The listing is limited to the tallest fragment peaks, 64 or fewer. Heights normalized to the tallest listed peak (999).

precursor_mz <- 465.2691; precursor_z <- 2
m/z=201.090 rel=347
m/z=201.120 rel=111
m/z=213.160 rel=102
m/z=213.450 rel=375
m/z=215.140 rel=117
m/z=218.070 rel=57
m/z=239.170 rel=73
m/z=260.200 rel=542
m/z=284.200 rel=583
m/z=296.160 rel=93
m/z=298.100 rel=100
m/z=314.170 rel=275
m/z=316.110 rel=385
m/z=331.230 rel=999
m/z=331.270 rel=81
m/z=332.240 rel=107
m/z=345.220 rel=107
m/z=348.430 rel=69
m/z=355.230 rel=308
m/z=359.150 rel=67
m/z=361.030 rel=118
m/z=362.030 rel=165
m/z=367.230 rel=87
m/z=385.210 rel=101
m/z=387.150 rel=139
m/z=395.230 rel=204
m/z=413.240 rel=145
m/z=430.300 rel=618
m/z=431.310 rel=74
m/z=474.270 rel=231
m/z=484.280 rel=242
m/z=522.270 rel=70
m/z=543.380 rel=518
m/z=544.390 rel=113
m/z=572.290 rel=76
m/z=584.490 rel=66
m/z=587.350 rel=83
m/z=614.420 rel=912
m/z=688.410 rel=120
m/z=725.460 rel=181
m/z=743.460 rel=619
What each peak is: 331.230 [y3], 614.420 [y6], 743.460 [y7], 430.300 [y4], 260.200 [y2], 543.380 [y5], 316.110 [b3], 355.230 [internal ALVA], 314.170 [internal EAL], 725.460 [y7-H2O], 413.240 [internal EALV], 387.150 [b4], 213.160 [internal LV], 298.100 [b3-H2O], 296.160 [internal EAL-H2O]
Candidate peptides:
1. DAEALVALK (prob. 0.99)
PTMs: none
From protein: NADH-ubiquinone oxidoreductase 75 kDa subunit, mitochondrial (Ndufs1, Q66HF1)
Organism: Rattus norvegicus
Measured neutral mass: 928.524 Da

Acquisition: Organism: Rattus norvegicus. Peptides were generated by digestion with trypsin. Data were collected on Q Exactive HF-X.